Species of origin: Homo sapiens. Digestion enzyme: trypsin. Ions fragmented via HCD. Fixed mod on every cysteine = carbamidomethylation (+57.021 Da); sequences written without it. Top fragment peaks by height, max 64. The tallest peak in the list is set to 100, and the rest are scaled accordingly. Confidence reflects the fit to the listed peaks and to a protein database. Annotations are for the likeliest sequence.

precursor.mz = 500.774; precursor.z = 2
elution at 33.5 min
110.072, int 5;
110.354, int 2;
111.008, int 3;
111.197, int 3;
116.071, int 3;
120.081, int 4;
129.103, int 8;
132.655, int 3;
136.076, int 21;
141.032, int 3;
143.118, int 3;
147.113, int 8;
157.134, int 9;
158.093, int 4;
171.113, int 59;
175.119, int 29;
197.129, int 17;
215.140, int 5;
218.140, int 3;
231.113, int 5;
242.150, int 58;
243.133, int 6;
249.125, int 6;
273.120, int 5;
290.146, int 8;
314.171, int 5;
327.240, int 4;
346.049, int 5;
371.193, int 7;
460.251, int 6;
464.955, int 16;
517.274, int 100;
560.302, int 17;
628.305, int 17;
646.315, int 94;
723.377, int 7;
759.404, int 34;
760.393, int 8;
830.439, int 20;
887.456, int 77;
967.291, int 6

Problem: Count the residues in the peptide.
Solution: 10 amino acid residues.

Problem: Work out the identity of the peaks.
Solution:
m/z 175.119: y1 +R
m/z 290.146: y2 +D
m/z 460.251: y4 +AV
m/z 517.274: y5 +G
m/z 646.315: y6 +Q[+0.9840]
m/z 759.404: y7 +L
m/z 830.439: y8 +A
m/z 887.456: y9 +G
m/z 171.113: b2 +IG
m/z 242.150: b3 +A
m/z 158.093: y1-NH3
m/z 273.120: y2-NH3
m/z 628.305: y6-H2O
m/z 143.118: a2
m/z 215.140: internal-LQ[+0.9840]-CO
m/z 243.133: internal-LQ[+0.9840]
m/z 314.171: internal-ALQ[+0.9840]
m/z 371.193: internal-GALQ[+0.9840]

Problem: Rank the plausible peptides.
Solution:
#1 IGALQ[+0.9840]GAVDR, probability 99%

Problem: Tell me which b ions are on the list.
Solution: b2 and b3.

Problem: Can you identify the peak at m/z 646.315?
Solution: m/z 646.315: y6, the last 6 residues (QGAVDR), charge 1+.

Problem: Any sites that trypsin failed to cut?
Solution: It has none.